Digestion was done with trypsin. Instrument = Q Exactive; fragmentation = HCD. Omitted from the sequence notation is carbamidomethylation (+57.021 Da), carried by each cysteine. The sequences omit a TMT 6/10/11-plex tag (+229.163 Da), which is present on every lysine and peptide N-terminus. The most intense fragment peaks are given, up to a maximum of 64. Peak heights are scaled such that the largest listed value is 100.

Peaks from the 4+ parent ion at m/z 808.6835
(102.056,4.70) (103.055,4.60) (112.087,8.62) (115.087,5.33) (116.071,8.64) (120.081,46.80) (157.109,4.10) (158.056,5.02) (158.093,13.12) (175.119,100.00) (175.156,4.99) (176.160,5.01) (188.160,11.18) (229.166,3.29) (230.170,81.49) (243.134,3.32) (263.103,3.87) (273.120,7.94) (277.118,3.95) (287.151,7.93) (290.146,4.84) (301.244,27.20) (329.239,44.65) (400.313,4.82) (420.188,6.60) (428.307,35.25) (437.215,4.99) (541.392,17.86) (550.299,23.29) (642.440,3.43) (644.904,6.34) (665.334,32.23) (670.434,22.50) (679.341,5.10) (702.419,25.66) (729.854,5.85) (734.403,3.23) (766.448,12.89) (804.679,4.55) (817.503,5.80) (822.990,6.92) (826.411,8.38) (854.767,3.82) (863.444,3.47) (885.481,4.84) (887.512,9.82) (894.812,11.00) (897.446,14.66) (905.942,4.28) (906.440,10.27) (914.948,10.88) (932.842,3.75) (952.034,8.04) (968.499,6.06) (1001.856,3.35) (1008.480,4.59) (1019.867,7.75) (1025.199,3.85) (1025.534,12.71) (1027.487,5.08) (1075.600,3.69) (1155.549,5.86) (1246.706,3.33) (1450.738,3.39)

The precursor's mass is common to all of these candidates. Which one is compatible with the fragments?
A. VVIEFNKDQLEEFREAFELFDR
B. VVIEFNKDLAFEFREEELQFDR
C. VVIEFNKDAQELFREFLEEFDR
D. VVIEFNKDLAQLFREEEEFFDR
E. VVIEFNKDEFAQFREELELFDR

A - VVIEFNKDQLEEFREAFELFDR.

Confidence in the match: 99%
Peak identities: 102.056 immonium E, 112.087 immonium R-NH3, 120.081 immonium F, 157.109 y1-H2O, 158.093 y1-NH3, 175.119 y1, 230.170 intact tag, 243.134 internal IE, 263.103 internal FD, 273.120 y2-NH3, 277.118 internal EF, 290.146 y2, 301.244 a1, 329.239 b1, 400.313 a2, 420.188 y3-NH3, 428.307 b2, 437.215 y3, 541.392 b3, 550.299 y4, 642.440 a4, 644.904 b7^2, 665.334 y10^2, 670.434 b4, 679.341 y5, 702.419 b8^2, 729.854 y11^2, 734.403 internal FNKD, 766.448 b9^2, 817.503 b5, 822.990 b10^2, 826.411 y6, 854.767 y18^3, 887.512 b11^2, 894.812 b18^3, 897.446 y7, 905.942 y14-H2O^2, 906.440 y14-NH3^2, 914.948 y14^2, 952.034 b12^2, 968.499 y21^3, 1008.480 y8-H2O, 1019.867 b21^3